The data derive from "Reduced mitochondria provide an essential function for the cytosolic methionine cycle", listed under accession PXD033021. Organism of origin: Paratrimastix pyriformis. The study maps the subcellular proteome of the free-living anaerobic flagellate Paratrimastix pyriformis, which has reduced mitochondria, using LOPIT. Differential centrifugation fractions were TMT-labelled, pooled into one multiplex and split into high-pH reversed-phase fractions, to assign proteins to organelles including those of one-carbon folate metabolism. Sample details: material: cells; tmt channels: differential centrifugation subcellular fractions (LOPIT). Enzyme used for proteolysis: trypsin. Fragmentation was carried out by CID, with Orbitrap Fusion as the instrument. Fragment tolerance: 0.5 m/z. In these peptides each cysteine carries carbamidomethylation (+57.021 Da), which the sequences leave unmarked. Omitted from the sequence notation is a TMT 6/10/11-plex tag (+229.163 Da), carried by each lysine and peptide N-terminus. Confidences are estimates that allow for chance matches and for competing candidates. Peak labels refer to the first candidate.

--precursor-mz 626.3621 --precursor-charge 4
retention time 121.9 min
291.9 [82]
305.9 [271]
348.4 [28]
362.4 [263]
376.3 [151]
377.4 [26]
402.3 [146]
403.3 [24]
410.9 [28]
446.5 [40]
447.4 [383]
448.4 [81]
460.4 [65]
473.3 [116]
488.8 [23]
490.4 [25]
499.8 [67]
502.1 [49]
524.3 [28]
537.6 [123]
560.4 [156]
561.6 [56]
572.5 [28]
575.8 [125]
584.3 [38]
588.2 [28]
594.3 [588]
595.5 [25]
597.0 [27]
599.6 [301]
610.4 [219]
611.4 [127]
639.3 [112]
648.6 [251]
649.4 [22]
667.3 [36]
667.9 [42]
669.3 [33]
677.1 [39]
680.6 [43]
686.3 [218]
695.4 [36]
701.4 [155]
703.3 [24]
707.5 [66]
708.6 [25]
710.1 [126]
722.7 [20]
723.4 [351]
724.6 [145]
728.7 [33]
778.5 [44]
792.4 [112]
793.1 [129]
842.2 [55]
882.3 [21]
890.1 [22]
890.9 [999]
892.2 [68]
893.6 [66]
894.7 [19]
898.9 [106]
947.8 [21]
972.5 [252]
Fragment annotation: 376.3 (y1 +K), 447.4 (y2 +A), 560.4 (y3 +I), 707.5 (y4 +F), 778.5 (y5 +A), 893.6 (y6 +D), 890.9 (y15 2+), 594.3 (y15 3+), 701.4 (y18 3+ +AHL), 402.3 (b2 +GD), 473.3 (b3 +A), 610.4 (b4 +H), 305.9 (b4 2+), 723.4 (b5 +L), 362.4 (b5 2+), 488.8 (b8 2+ +PVG), 524.3 (b9 2+ +A), 537.6 (b14 3+), 575.8 (b15 3+ +D), 898.9 (b16 2+ +A), 599.6 (b16 3+), 648.6 (b17 3+ +F), 686.3 (b18 3+ +I), 377.4 (y1 isotope), 403.3 (b2 isotope), 448.4 (y2 isotope), 561.6 (y3 isotope), 708.6 (y4 isotope), 724.6 (b5 isotope), 894.7 (y6 isotope)
Putative IDs:
* GDAHLPVGALQAHLDAFIAK (99%)
Formula: C109[13C]8H186N28[15N]2O30; Mass error: +1.3 ppm; Bonds covered: 12 of 19; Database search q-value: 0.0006; Protein match: Bifunctional protein FolD (PAPYR_7243, A0ABQ8UHG2); Organism: Paratrimastix pyriformis; Precursor neutral mass: 2501.419 Da